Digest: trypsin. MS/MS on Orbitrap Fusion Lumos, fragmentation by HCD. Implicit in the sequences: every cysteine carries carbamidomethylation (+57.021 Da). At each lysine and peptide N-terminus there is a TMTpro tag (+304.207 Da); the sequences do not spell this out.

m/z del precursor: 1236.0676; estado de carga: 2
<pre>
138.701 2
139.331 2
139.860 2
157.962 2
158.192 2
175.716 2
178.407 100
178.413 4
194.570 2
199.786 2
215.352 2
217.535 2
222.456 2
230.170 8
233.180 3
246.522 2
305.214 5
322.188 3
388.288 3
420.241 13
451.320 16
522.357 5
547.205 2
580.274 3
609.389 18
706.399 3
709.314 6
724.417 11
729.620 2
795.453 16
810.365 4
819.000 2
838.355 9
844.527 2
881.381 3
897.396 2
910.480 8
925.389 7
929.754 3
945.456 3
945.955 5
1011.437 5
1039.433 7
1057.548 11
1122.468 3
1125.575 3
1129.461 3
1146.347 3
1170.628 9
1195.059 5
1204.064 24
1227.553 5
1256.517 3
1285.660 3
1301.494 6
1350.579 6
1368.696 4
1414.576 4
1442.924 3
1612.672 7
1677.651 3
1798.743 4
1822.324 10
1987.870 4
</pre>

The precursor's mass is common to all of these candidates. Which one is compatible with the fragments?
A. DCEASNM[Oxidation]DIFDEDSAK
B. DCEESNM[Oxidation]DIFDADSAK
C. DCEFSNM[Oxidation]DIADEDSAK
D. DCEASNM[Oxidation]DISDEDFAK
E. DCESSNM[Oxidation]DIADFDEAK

DCEESNM[Oxidation]DIFDADSAK, listed as B.

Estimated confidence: firm
Labelled peaks: y1 = 451.320 | y2 = 522.357 | y3 = 609.389 | y4 = 724.417 | y5 = 795.453 | y6 = 910.480 | y7 = 1057.548 | y8 = 1170.628 | y9 = 1285.660 | b1 = 420.241 | b2 = 580.274 | b3 = 709.314 | b4 = 838.355 | b5 = 925.389 | b6 = 1039.433 | b8 = 1301.494 | b9 = 1414.576 | y4-H2O = 706.399 | y10-CH4SO = 1368.696 | b7-CH4SO = 1122.468 | b9-CH4SO = 1350.579 | b11-CH4SO = 1612.672 | b13-CH4SO = 1798.743 | a4 = 810.365 | a5 = 897.396 | a6 = 1011.437 | prec-CH4SO++ = 1204.064 | prec-NH3++ = 1227.553 | tag ion = 305.214